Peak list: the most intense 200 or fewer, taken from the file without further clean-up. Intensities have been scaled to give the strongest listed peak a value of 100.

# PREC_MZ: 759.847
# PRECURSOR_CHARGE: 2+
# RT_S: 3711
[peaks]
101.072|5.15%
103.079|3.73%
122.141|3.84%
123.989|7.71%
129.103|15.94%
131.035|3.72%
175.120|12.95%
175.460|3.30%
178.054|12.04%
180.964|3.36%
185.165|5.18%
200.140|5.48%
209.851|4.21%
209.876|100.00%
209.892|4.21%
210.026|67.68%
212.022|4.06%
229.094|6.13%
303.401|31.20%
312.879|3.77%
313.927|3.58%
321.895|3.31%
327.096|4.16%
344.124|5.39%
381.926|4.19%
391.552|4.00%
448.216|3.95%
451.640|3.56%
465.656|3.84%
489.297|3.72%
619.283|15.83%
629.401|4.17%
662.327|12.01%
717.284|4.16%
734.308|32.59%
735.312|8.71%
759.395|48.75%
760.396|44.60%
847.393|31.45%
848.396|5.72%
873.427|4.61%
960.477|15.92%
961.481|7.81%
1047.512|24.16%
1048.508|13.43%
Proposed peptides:
1. GGNDQSLIDGNSGER [very high]
Formula: C58H95N21O27; Backbone bonds with an ion: 9 of 14; Residues the ladder does not order: G1-N3, G10-N11, S12-E14
Labelled peaks: 101.072 = Imm-Q | 175.120 = y_1 | 229.094 = b_3 | 327.096 = b_4-17 | 344.124 = b_4 | 448.216 = y_4 | 619.283 = y_6 | 717.284 = y_7-17 | 734.308 = y_7 | 735.312 = y_7 M+1 | 847.393 = y_8 | 848.396 = y_8 M+1 | 960.477 = y_9 | 961.481 = y_9 M+1 | 1047.512 = y_10 | 1048.508 = y_10 M+1

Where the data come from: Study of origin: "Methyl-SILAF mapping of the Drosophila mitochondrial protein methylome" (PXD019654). The sample derives from Drosophila melanogaster. Proteins were cut into peptides with trypsin. Fragmentation used: HCD.